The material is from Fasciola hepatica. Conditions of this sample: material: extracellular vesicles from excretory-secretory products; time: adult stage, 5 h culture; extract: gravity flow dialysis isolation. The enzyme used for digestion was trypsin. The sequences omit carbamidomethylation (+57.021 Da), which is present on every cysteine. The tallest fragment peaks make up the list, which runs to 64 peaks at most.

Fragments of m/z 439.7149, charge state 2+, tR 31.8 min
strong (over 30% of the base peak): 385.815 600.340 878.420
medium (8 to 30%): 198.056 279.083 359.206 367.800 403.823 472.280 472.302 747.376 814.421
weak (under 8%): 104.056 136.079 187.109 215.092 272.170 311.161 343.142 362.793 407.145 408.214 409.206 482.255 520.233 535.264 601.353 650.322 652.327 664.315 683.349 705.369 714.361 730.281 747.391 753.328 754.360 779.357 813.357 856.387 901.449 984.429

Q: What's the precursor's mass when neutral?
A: Applying (m/z − 1.00728) × 2 yields 877.415 Da.

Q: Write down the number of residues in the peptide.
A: The peptide is 7 residues long.

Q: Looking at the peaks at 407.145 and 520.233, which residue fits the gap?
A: The distance between the peaks is 113.088, which fits the residue mass of leucine or isoleucine (L/I), 113.084.

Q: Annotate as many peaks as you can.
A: 272.170 -> y2; 359.206 -> y3; 472.280 -> y4; 600.340 -> y5; 747.376 -> y6; 279.083 -> b2; 407.145 -> b3; 520.233 -> b4; 343.142 -> b3-CH4SO; 878.420 -> precursor

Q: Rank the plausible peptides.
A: {"MM[Oxidation]QLSPR": "very likely, 90%", "M[Oxidation]MQLSPR": "long shot, 10%"}
Positional isomers that this scan does not fully resolve.

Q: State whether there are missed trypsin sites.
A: No, none.